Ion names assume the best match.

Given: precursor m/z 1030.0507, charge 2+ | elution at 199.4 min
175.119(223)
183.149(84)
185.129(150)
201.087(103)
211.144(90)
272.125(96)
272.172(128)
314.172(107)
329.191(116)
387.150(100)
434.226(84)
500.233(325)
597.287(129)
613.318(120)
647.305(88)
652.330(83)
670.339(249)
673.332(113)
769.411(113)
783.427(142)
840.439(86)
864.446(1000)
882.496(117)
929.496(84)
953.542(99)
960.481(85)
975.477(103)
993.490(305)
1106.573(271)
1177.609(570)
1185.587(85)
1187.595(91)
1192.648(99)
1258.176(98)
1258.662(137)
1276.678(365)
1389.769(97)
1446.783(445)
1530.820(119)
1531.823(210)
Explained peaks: 185.13: b2 | 201.09: internal AE | 272.13: internal AEA | 314.17: b3 | 387.15: internal AEAD | 434.23: y4 | 500.23: b5 | 597.29: y5 | 613.32: b6 | 647.31: internal PGLYTD | 652.33: b7-H2O | 670.34: b7 | 783.43: b8 | 864.45: y8 | 882.50: b9 | 953.54: b10 | 975.48: y9-H2O | 993.49: y9 | 1106.57: y10 | 1177.61: y11 | 1258.66: y12-H2O | 1276.68: y12 | 1389.77: y13 | 1446.78: y14
Interpretation: IAEADIGLVALEPGLYTDAK
How sure: 99%
Modified residues: none
Theoretical neutral mass: 2058.0885 Da
Error: -0.8 ppm
Intensity explained: 74%
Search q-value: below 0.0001
Order not shown by the fragments: I1-A2, A4-D5, P13-L15, T17-K20

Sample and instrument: Conditions of this sample: organism: Synechococcus; treatment: cyanophage infection. The enzyme used for digestion was trypsin. The peptide ions were fragmented by HCD; the mass spectrometer was Q Exactive.